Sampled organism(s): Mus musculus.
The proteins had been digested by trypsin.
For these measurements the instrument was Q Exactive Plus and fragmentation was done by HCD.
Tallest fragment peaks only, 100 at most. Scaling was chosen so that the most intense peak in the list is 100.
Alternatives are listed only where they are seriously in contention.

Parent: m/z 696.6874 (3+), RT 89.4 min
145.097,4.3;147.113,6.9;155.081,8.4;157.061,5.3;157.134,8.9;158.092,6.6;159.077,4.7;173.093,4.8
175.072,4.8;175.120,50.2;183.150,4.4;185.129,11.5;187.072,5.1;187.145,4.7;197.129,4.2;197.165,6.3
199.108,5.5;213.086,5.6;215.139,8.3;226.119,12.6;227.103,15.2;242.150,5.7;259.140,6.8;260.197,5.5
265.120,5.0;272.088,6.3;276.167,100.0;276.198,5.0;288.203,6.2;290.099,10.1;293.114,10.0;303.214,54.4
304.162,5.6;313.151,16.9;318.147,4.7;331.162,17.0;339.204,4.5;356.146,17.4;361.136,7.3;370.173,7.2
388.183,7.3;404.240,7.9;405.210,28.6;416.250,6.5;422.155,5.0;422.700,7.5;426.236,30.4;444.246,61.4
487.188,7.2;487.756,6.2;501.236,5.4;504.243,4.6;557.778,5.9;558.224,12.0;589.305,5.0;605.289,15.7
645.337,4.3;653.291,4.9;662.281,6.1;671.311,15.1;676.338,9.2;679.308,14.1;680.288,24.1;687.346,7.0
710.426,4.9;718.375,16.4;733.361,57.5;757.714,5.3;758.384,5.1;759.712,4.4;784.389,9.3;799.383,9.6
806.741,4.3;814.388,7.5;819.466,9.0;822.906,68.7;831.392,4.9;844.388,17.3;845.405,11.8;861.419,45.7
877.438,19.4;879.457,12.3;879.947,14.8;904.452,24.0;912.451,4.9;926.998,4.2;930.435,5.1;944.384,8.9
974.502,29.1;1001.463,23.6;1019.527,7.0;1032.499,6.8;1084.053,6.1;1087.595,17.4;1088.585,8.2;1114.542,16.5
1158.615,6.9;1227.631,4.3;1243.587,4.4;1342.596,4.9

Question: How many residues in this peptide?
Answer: A total of 19 residues.

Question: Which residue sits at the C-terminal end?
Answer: Arginine, R.

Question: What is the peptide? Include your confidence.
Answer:
1. SDKLPEEMALLQGSNGDKR - 0.99

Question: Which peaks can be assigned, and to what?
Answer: y(1)+ at 175.120, y(2)+ at 303.214, y(5)+ at 589.305, y(6)+ at 676.338, y(7)+ at 733.361, y(8)+ at 861.419, y(9)+ at 974.502, y(9)++ at 487.756, y(10)+ at 1087.595, y(11)+ at 1158.615, y(12)++ at 645.337, y(15)++ at 822.906, b(3)+ at 331.162, b(4)+ at 444.246, b(7)+ at 799.383, b(8)+ at 930.435, b(9)+ at 1001.463, b(9)++ at 501.236, b(10)+ at 1114.542, b(10)++ at 557.778, b(11)+ at 1227.631, y(1)-NH3+ at 158.092, y(8)-NH3+ at 844.388, y(8)-NH3++ at 422.700, y(15)-NH3++ at 814.388, b(3)-H2O+ at 313.151, b(4)-H2O+ at 426.236, a(2)+ at 175.072, a(4)+ at 416.250, internal AL-CO at 157.134, internal AL at 185.129, internal PE-CO at 199.108, internal PE at 227.103, internal LQ at 242.150, internal PEE at 356.146, internal PEEM at 487.188, internal PEEMA at 558.224, internal PEEMAL at 671.311